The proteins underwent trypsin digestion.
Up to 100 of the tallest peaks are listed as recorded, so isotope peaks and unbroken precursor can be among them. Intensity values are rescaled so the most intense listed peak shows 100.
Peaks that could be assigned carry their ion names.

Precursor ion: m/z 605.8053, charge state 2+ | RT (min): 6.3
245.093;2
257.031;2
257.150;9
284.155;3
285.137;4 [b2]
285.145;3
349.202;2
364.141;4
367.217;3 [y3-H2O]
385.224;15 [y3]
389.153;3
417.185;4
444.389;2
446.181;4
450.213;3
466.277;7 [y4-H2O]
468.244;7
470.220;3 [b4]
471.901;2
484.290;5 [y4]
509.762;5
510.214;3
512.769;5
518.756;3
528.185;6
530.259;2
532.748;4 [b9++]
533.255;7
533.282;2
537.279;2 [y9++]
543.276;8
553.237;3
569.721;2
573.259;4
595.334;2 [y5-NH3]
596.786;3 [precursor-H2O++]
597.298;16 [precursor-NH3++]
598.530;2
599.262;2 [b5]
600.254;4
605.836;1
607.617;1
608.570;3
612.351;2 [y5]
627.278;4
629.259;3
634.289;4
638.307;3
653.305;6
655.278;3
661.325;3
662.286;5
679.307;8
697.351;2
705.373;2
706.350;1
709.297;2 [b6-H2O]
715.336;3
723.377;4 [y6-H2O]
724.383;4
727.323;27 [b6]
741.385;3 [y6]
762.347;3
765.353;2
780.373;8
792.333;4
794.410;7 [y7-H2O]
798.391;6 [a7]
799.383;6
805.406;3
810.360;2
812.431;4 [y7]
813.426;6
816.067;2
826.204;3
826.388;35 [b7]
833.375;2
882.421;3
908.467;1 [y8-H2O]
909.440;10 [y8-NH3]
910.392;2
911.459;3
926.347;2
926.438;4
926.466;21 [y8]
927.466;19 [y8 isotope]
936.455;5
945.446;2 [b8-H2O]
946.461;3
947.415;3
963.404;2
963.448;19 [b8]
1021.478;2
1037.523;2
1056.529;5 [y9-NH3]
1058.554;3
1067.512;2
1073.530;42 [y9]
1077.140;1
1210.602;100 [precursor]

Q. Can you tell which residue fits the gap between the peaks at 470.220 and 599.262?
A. The difference is 129.042, which corresponds to glutamate (E), residue mass 129.043.

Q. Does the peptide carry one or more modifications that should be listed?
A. No reportable modification.

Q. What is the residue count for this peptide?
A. 10 residues.

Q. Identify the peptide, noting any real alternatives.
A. {"HFNAEQVHTK": "99%"}

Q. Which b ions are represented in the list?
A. b2, b4, b5, b6, b7, b8 and b9.

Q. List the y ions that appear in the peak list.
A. y3, y4, y5, y6, y7, y8 and y9.

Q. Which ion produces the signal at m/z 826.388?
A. m/z 826.388 is due to b7, that is, the first 7 residues (HFNAEQV), charge 1+.

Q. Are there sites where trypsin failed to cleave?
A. No site was missed.